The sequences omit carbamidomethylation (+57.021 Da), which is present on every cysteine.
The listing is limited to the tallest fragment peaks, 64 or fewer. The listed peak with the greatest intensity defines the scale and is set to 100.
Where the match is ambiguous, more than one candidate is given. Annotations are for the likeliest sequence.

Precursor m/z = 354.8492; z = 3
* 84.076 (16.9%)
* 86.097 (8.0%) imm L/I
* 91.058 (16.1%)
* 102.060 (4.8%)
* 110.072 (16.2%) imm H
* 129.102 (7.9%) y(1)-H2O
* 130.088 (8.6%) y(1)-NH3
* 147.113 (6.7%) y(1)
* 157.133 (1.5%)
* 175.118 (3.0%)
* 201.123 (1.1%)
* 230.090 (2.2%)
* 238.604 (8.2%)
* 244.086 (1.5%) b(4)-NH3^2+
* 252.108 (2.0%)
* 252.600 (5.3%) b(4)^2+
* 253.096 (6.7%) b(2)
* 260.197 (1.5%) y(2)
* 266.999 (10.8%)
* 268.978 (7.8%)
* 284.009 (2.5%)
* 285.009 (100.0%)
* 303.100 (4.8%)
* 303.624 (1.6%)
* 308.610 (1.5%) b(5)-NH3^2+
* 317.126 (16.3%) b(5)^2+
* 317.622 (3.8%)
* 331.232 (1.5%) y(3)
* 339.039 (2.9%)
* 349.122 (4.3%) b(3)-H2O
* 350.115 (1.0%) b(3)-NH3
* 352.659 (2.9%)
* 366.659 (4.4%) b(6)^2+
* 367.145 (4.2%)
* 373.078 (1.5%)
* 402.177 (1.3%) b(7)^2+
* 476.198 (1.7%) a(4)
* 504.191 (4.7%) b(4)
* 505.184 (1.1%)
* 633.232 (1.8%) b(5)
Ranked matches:
1. HDNHEVAIK	99%
Modifications: none
Molecular formula: C45H71N15O15
Precursor error: +0.3 ppm
Intensity explained: 34%
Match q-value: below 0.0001
Organism: Streptococcus pneumoniae
Measured neutral mass: 1061.526 Da

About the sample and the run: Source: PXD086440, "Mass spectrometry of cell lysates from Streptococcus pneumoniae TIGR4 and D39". Species listed for the study: Streptococcus pneumoniae TIGR4 and Streptococcus pneumoniae D39. Experimental condition: strain: D39; genotype: wild type; material: cell lysate; extract: size-exclusion fractions 4-5, >10 kDa, SDS-PAGE band. Peptides were produced with trypsin as the protease. The instrument used was Q Exactive HF.